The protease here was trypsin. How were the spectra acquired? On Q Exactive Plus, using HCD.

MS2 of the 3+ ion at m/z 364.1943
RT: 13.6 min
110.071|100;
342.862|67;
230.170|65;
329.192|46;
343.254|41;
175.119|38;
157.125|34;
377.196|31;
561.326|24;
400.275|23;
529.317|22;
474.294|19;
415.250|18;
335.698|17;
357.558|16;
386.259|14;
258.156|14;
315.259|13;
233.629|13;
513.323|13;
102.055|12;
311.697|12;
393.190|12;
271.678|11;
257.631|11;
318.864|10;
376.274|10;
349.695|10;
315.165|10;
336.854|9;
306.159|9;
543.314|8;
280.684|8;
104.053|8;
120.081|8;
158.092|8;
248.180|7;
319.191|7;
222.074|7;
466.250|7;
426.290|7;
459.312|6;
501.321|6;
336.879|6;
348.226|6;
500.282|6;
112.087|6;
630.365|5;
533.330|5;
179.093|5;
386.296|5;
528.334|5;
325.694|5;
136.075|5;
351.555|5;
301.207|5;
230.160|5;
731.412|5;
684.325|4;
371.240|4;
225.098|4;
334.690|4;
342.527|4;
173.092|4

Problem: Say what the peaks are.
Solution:
immonium M	104.053
immonium H	110.071
immonium R-NH3	112.087
y(1)-NH3	158.092
y(1)	175.119
tag ion	230.170
y(2)-CH4SO	258.156
a(1)	315.259
y(3)-CH4SO	329.192
prec-CH4SO(3+)	342.862
b(1)	343.254
b(4)(2+)	349.695
y(3)	393.190
y(4)-CH4SO	466.250
b(2)	474.294
a(3)	533.330
b(3)-H2O	543.314
b(3)	561.326
y(6)-CH4SO	684.325

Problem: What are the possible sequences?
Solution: [+229.1629]-LMSHAM[+15.9949]R, secure, 98%

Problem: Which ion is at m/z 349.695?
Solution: The peak at m/z 349.695 comes from b(4)(2+), that is, the first 4 residues (LMSH), charge 2+.